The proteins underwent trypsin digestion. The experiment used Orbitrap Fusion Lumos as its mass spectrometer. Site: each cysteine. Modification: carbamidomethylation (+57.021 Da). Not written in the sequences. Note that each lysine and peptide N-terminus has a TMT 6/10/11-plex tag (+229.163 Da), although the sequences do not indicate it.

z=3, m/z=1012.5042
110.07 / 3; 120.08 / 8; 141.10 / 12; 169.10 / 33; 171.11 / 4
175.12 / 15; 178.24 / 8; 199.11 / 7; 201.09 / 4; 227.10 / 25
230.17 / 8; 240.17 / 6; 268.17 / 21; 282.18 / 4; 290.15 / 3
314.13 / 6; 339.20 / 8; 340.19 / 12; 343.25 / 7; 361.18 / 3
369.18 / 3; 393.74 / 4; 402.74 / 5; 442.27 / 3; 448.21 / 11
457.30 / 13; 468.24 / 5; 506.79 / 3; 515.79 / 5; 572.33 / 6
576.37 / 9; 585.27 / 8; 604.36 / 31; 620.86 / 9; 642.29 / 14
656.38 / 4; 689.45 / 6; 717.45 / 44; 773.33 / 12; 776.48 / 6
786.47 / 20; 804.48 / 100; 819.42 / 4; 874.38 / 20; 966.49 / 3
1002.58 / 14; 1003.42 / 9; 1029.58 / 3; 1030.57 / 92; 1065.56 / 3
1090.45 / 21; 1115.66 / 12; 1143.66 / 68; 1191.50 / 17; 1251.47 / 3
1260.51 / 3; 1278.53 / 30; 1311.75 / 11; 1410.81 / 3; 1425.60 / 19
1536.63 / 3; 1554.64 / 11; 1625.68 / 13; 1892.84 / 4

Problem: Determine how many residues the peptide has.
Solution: It has 26 residues.

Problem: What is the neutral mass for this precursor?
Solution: Applying (m/z − 1.00728) × 3 yields 3034.491 Da.

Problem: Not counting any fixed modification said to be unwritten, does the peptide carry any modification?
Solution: No reportable modification.

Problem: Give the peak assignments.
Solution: 175.12 -> y1, 290.15 -> y2, 361.18 -> y3, 448.21 -> y4, 585.27 -> y5, 642.29 -> y6, 773.33 -> y7, 874.38 -> y8, 1003.42 -> y9, 1090.45 -> y10, 1191.50 -> y11, 1278.53 -> y12, 1425.60 -> y13, 1554.64 -> y14, 1625.68 -> y15, 1892.84 -> y18, 343.25 -> b1, 457.30 -> b2, 604.36 -> b3, 717.45 -> b4, 804.48 -> b5, 1030.57 -> b7, 1143.66 -> b8, 1311.75 -> b10, 1410.81 -> b11, 1260.51 -> y12-H2O, 1536.63 -> y14-H2O, 786.47 -> b5-H2O, 576.37 -> a3, 689.45 -> a4, 776.48 -> a5, 1002.58 -> a7, 1115.66 -> a8, 141.10 -> internal-PA-CO, 169.10 -> internal-PA, 171.11 -> internal-AV, 199.11 -> internal-PE-CO, 201.09 -> internal-AE, 227.10 -> internal-PE, 268.17 -> internal-PAV, 282.18 -> internal-LPA, 314.13 -> internal-SPE, 339.20 -> internal-PAVA, 340.19 -> internal-PEL, 468.24 -> internal-PAVAE, 110.07 -> H immonium, 120.08 -> F immonium, 230.17 -> tag ion

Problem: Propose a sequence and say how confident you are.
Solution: LNFLSPELPAVAEFSTSETMGHSADR
Confidence: 0.99
Alternative assignments: none in contention

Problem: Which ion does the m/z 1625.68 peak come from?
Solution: m/z 1625.68, ion y15, the last 15 residues (AEFSTSETMGHSADR), charge 1+.